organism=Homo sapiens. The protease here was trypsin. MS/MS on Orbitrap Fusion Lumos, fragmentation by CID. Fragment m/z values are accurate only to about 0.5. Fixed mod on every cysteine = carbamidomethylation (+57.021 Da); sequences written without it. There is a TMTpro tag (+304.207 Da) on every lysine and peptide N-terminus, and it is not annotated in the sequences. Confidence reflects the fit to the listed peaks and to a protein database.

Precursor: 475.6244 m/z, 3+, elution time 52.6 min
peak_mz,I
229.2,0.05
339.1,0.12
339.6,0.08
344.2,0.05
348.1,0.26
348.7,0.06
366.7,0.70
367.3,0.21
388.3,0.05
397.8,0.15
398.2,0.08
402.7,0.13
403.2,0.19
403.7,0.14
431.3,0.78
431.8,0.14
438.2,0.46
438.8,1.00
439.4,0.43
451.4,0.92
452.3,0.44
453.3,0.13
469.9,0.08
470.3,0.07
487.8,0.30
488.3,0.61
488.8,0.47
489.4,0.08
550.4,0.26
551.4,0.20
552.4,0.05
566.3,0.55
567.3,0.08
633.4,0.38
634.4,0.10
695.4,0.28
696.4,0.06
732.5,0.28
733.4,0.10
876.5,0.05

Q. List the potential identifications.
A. LEEGAAVK (confidence 0.99)

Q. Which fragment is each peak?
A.
451.4  y1
550.4  y2
367.3  b4++
403.2  b5++
438.2  b6++
487.8  b7++
732.5  y5-NH3
469.9  precursor-H2O+++

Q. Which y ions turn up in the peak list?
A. y1 and y2.

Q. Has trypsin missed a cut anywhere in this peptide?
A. Missed sites: 0.

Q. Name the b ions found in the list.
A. b4, b5, b6 and b7.

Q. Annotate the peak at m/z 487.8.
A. The peak at m/z 487.8 is assigned to b7++, which represents the first 7 residues (LEEGAAV), charge 2+.